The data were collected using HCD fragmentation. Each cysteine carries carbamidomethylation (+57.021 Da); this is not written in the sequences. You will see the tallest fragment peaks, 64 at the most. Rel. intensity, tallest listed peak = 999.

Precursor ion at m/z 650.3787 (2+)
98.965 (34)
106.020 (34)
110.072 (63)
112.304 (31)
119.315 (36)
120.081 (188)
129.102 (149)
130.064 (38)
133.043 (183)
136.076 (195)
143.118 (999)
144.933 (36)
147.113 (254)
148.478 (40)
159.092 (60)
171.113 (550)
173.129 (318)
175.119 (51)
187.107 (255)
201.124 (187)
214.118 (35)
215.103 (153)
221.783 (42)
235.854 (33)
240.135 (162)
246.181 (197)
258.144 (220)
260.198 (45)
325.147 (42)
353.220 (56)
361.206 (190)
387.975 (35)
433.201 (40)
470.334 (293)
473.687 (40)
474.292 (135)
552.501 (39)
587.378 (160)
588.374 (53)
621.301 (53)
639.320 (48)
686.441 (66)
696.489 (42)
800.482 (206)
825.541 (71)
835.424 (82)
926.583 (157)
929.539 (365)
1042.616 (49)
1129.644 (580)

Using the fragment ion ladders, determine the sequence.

Precursor m/z 650.3787 at 2+ works out to 1298.743 Da neutral mass.

Beginning at water plus a proton (19.018), read the y ions from the C-terminus:
y1 147.113: +128.095 = K
y2 246.181: +99.068 = V
y3 361.206: +115.025 = D
y4 474.292: +113.086 = L/I
y5 587.378: +113.086 = L/I
y6 686.441: +99.063 = V
y7 800.482: +114.041 = N
y8 929.539: +129.057 = E
y9 1042.616: +113.077 = L/I
y10 1129.644: +87.028 = S
Difference between MH+ and the last y ion: 170.11 = a gap that may be A + V, or G + L/I (this step gives no order)

b ions read from the N-terminal end; the starting point is a proton (1.007):
b2 171.113: +170.106 = a gap that may be A + V, or G + L/I (this step gives no order)
b3 258.144: +87.031 = S

That gives [170.106 Da]SLENVLLDVK; these steps do not settle the rest. L = Leu or Ile.

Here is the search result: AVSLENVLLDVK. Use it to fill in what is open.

170.106 = AV (calculated 170.106)
Its calculated mass is 1298.745 Da, and the precursor gives 1298.743.

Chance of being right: 99%
Interpreted peaks:
a2: 143.118
y10: 1129.644
b2: 171.113
y8: 929.539
internal SL-CO: 173.129
internal VS: 187.107
y1: 147.113
b3: 258.144
y7: 800.482
y2: 246.181
y3: 361.206
internal SL: 201.124
b3-H2O: 240.135
y5: 587.378
internal DV: 215.103
y1-H2O: 129.102
y4: 474.292
y6: 686.441
b4-H2O: 353.220
y9: 1042.616
internal NV: 214.118